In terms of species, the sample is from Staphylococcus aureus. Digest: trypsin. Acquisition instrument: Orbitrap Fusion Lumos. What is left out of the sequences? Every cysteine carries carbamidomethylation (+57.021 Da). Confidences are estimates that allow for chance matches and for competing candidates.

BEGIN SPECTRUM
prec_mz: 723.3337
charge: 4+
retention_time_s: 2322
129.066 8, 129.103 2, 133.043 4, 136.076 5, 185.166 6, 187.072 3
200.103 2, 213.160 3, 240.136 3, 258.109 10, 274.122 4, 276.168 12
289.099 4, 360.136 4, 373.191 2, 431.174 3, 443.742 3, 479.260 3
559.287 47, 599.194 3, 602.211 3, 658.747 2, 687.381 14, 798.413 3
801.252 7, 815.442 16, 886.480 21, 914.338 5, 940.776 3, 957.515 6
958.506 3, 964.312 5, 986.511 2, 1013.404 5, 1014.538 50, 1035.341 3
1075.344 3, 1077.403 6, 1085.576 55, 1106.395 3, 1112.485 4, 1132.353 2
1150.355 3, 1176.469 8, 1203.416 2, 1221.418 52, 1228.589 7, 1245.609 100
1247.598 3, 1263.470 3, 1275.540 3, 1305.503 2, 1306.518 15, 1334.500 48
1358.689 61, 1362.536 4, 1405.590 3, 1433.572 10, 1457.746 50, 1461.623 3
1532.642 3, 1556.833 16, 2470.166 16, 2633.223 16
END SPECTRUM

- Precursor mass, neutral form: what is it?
  The neutral mass is 2889.306 Da, from (m/z − 1.00728) × 4.

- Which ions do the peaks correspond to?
  129.066  b2
133.043  imm. C(cam)
136.076  imm. Y
185.166  internal-LV-CO
187.072  internal-GE
200.103  internal-AQ
213.160  internal-LV
258.109  b3
274.122  internal-IC
276.168  y2
289.099  internal-CAG
360.136  internal-CAGA
373.191  internal-VIC
443.742  y8²⁺
479.260  y9²⁺
559.287  y5
602.211  b11-H2O²⁺
658.747  b12-H2O²⁺
687.381  y6
798.413  y7-NH3
815.442  y7
886.480  y8
957.515  y9
1014.538  y10
1035.341  b9
1085.576  y11
1106.395  b10
1203.416  b11-H2O
1221.418  b11
1228.589  y12-NH3
1245.609  y12
1334.500  b12
1358.689  y13
1433.572  b13
1457.746  y14
1532.642  b14
1556.833  y15
2470.166  y23
2633.223  y24

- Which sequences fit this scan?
    AGEYSDCHDADLVVICAGAAQKPGETR - 99%

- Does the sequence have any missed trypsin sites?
  No, none.

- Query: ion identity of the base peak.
  At m/z 1245.609 the ion is y12, which denotes the last 12 residues (CAGAAQKPGETR), charge 1+.

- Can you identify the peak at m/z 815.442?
  Peak m/z 815.442 -> y7: the last 7 residues (QKPGETR), charge 1+.